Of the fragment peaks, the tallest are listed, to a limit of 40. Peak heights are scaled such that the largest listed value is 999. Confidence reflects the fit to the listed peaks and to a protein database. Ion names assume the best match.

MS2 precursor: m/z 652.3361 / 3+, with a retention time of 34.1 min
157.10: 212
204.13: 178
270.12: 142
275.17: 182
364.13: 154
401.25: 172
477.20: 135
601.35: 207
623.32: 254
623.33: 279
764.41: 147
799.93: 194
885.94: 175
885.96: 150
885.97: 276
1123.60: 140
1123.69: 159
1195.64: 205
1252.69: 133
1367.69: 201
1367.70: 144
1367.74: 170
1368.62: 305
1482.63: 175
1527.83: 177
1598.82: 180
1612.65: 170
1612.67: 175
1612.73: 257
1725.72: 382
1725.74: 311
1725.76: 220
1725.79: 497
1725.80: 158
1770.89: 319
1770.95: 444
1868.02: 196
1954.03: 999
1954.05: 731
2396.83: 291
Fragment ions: 204.13 y2 +GK, 275.17 y3 +A, 1527.83 y14, 764.41 y14++, 1598.82 y15 +A, 799.93 y15++, 1770.89 y17 +GD, 885.96 y17++, 1868.02 y18 +P, 623.33 y18+++, 1195.64 y11-H2O, 157.10 a2
Best hit: SPGDAGEQAIRQILDEAGK
Confidence: fairly high, 90%
Modifications: none
Elemental formula: C81H135N25O31
Precursor error: +5.6 ppm
Bonds covered: 6 of 18
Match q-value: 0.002
Protein: Vinculin (VCL, P18206)
Location: 290-308
Neutral mass: 1953.986 Da

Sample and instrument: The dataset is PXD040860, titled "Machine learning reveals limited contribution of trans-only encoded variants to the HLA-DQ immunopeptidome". The sample derives from Homo sapiens. Sample details: run type: fraction series; strain: IHW09063; material: HLA-homozygous B lymphoblastoid cells; medium: RPMI with 15% fetal bovine serum and sodium pyruvate; extract: HLA-DQ-bound peptides (SPVL3 antibody affinity eluate); fraction: RP-HPLC fraction 24. The experiment did not involve protease digestion of the sample. Instrument used: TripleTOF 5600.